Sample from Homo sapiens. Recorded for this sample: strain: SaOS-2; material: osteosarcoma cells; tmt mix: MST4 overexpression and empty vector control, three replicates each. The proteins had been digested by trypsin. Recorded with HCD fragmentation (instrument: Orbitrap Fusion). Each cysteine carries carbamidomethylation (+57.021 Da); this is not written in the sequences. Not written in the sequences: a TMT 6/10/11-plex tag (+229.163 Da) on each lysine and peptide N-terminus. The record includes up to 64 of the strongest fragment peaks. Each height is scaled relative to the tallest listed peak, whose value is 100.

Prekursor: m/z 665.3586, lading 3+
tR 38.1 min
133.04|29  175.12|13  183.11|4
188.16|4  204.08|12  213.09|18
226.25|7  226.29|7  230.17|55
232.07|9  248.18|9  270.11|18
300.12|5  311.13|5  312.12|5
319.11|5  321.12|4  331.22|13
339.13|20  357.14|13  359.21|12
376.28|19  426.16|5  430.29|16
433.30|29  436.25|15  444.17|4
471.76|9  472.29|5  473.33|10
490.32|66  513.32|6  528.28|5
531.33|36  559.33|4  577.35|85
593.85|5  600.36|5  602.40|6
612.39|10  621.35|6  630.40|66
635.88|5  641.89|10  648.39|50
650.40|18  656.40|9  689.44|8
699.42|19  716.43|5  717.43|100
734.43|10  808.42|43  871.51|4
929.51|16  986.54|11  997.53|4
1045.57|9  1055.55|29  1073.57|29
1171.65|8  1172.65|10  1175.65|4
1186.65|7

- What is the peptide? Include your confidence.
  - TVTVSPDGSLCASGGK (99%)

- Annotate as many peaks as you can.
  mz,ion
133.04,imm. C(cam)
204.08,internal-CA-CO
213.09,internal-PD
230.17,intact tag
232.07,internal-CA
270.11,internal-PDG
300.12,internal-SPD
319.11,internal-CAS
331.22,b1+
357.14,internal-SPDG
376.28,y1+
430.29,b2+
433.30,y2+
490.32,y3+
513.32,b3-H2O+
531.33,b3+
559.33,y4-H2O+
577.35,y4+
612.39,b4-H2O+
630.40,b4+
648.39,y5+
689.44,a5+
699.42,b5-H2O+
717.43,b5+
808.42,y6+
929.51,b7+
986.54,b8+
997.53,p++
1045.57,a9+
1055.55,b9-H2O+
1073.57,b9+
1186.65,b10+

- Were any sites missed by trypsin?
  There are none.

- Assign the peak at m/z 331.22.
  Identity of m/z 331.22: b1+ - the first residue (T), charge 1+.